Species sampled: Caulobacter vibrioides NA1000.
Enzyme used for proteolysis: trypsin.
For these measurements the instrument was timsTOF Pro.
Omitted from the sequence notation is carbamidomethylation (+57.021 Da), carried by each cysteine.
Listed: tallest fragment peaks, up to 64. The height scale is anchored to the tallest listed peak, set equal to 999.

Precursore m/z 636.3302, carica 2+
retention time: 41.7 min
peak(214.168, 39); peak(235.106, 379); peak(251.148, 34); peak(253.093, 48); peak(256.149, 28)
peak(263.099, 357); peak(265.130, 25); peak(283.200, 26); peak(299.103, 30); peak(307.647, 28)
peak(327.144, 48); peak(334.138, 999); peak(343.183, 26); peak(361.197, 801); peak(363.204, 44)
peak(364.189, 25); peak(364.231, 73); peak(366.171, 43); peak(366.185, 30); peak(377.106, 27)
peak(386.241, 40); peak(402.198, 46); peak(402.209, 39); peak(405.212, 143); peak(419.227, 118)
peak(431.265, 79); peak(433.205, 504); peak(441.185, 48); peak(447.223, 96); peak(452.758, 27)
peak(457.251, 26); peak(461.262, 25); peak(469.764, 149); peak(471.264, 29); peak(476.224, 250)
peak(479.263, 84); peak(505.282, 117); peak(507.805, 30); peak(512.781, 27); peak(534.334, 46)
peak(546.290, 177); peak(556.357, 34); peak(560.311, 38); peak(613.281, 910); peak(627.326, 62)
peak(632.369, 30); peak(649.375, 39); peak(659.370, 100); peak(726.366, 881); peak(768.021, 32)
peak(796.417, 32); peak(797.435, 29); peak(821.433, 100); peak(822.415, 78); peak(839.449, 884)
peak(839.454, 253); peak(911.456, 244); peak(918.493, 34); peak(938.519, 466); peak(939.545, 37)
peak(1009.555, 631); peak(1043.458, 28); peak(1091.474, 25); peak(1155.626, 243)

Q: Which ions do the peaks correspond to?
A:
- 361.197: y2
- 476.224: y3
- 613.281: y4
- 726.366: y5
- 839.454: y6
- 938.519: y7
- 469.764: y7++
- 1009.555: y8
- 505.282: y8++
- 263.099: b2
- 334.138: b3
- 433.205: b4
- 546.290: b5
- 659.370: b6
- 911.456: b8
- 821.433: y6-H2O
- 822.415: y6-NH3
- 447.223: b8-H2O++
- 235.106: a2
- 405.212: a4
- 627.326: prec-H2O++
- 251.148: internal LH
- 253.093: internal HD
- 364.231: internal LLH
- 431.265: internal FAVL
- 479.263: internal LLHD

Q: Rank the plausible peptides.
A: DFAVLLHDWR - 99%

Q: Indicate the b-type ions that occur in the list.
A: b2, b3, b4, b5, b6 and b8.

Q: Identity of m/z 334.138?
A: You are looking at b3 at m/z 334.138, which corresponds to the first 3 residues (DFA), charge 1+.